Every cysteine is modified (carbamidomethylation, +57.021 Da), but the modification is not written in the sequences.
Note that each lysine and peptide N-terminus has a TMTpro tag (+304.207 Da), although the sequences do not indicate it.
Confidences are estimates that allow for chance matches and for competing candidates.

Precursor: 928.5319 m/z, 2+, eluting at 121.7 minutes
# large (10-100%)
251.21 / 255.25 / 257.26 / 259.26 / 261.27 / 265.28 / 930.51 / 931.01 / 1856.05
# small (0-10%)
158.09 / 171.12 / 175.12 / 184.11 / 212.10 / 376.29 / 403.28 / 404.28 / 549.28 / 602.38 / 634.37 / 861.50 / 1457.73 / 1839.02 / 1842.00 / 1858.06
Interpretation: SLELNPNNPTAILR
Confidence: 60%
Next best: none
Assigned peaks:
y1-NH3 158.09
y1 175.12
b3 634.37
b5 861.50
parent 1856.05

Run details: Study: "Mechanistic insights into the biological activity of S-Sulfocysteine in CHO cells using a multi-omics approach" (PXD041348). The sample originates from Cricetulus griseus. Conditions of this sample: run type: fraction series; strain: CHO-K1 GS; material: cells; extract: tryptic peptides, high pH reversed-phase fraction; fraction: fraction 3. Protease for the digest: trypsin. Spectra from timsTOF Pro.